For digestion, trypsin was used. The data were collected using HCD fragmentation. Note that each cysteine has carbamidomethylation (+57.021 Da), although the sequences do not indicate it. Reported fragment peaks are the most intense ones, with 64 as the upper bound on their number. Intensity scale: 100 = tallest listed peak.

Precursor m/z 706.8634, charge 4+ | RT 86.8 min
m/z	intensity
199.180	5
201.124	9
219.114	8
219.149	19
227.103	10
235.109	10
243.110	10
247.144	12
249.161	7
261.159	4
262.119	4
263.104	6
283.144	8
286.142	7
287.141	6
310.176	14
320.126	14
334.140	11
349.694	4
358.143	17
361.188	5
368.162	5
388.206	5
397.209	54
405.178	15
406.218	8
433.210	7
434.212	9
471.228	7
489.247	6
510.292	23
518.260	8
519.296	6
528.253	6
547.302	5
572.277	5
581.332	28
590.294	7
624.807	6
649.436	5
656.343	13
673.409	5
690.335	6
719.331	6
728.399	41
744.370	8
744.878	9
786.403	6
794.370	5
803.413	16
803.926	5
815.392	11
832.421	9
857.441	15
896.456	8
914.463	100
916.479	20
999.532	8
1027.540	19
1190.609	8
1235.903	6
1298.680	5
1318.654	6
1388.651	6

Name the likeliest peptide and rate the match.
1) VFNQTEIKPEMIGFYLGEFAISYK: 99%

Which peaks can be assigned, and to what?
{"int IS": 201.124, "int FA": 219.114, "a_2": 219.149, "int PE": 227.103, "int NQ": 243.110, "b_2": 247.144, "int FN": 262.119, "y_2": 310.176, "int GEF": 334.140, "int PEM": 358.143, "b_3": 361.188, "int GFY": 368.162, "y_3": 397.209, "int GEFA": 405.178, "int PEMI": 471.228, "b_4": 489.247, "y_4": 510.292, "int PEMIG": 528.253, "y_5": 581.332, "b_5": 590.294, "b_6": 719.331, "y_6": 728.399, "b_7-NH3": 815.392, "b_7": 832.421, "y_7": 857.441, "y_8-H2O": 896.456, "y_8": 914.463, "y_9": 1027.540, "y_10": 1190.609}

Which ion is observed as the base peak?
m/z 914.463 = y_8; the last 8 residues (GEFAISYK), charge 1+.

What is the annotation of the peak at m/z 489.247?
The ion b_4 gives the peak at m/z 489.247; it corresponds to the first 4 residues (VFNQ), charge 1+.

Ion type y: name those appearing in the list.
y2, y3, y4, y5, y6, y7, y8, y9 and y10.